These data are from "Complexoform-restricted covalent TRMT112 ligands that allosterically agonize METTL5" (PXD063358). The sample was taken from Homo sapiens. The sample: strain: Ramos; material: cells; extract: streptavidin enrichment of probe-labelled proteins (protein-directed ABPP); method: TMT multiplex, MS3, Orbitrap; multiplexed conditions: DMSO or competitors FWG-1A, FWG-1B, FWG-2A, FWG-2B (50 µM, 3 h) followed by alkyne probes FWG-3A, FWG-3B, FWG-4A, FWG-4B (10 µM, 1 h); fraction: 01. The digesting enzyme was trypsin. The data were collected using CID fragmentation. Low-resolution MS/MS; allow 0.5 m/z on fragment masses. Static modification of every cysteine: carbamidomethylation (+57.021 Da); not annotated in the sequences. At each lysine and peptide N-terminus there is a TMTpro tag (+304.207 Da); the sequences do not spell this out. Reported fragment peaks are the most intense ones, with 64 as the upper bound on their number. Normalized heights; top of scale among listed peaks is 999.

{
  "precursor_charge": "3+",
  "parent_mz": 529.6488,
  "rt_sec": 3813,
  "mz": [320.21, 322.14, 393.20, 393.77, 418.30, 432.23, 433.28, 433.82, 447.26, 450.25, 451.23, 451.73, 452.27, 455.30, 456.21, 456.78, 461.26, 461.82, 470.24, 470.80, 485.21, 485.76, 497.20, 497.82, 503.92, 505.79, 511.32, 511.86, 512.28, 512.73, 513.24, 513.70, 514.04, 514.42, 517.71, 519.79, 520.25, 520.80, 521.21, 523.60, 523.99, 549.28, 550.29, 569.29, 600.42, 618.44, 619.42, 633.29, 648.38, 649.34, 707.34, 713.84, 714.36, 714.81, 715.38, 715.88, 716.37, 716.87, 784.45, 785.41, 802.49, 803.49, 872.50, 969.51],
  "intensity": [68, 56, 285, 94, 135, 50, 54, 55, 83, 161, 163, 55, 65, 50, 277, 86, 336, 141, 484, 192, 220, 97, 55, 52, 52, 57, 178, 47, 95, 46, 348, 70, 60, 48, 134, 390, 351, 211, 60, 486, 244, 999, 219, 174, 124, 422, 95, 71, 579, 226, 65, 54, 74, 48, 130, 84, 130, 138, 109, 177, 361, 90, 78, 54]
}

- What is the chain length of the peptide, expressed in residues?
  Residue count: 11.

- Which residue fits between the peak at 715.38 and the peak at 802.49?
  The spacing comes out at 87.11. That corresponds to serine (S), residue mass 87.03.

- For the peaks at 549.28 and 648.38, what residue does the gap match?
  The peaks are 99.10 apart, matching valine (V) with residue mass 99.07.

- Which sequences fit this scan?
  1. LLSPSHVVQFR	99%

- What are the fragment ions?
  y(2)+: 322.14
b(1)+: 418.30
y(3)-H2O+: 432.23
y(3)-NH3+: 433.28
y(3)+: 450.25
b(6)-H2O++: 461.26
b(6)++: 470.24
y(8)++: 485.21
b(7)++: 519.79
parent-H2O+++: 523.60
y(4)+: 549.28
y(4)+ iso1: 550.29
b(8)++: 569.29
b(3)-H2O+: 600.42
b(3)+: 618.44
b(3)+ iso1: 619.42
b(9)++: 633.29
y(5)+: 648.38
y(5)+ iso1: 649.34
b(4)+: 715.38
b(5)-H2O+: 784.45
y(6)+: 785.41
b(5)+: 802.49
b(5)+ iso1: 803.49
y(7)+: 872.50
y(8)+: 969.51

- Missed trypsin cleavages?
  There are none.